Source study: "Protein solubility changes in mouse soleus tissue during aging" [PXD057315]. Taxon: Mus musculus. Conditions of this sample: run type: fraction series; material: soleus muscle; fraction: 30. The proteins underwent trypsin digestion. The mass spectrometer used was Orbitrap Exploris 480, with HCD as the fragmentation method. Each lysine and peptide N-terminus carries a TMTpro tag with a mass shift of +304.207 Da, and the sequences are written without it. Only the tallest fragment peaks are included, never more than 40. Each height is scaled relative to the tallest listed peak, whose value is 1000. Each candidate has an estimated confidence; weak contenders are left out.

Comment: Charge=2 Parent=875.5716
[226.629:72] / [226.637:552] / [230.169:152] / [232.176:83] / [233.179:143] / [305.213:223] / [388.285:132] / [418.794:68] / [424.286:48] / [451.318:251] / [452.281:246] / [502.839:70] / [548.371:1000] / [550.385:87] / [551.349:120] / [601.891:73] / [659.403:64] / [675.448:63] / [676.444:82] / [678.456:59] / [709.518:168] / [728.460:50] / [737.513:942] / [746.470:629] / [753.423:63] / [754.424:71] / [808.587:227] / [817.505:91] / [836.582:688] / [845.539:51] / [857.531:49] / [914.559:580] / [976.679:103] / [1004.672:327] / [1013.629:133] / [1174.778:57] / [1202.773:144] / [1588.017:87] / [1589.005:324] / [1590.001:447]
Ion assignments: 451.318: y1 +K; 548.371: y2 +P; 746.470: y4 +PT; 817.505: y5 +A; 914.559: y6 +P; 1013.629: y7 +V; 737.513: b1 +K; 836.582: b2 +V; 1004.672: b4 +PA; 502.839: b4++; 1202.773: b6 +PT; 601.891: b6++; 728.460: y4-H2O; 709.518: a1; 808.587: a2; 976.679: a4; 1174.778: a6; 305.213: intact tag
Peptide call: KVPAPTPK (confidence 99%)
Mods: only the fixed ones
Cleavages seen: 6 of 7
From protein: Titin (Ttn, A2ASS6)
Taxon: Mus musculus
Observed mass: 1749.129 Da
Residues the ladder does not order: P5-T6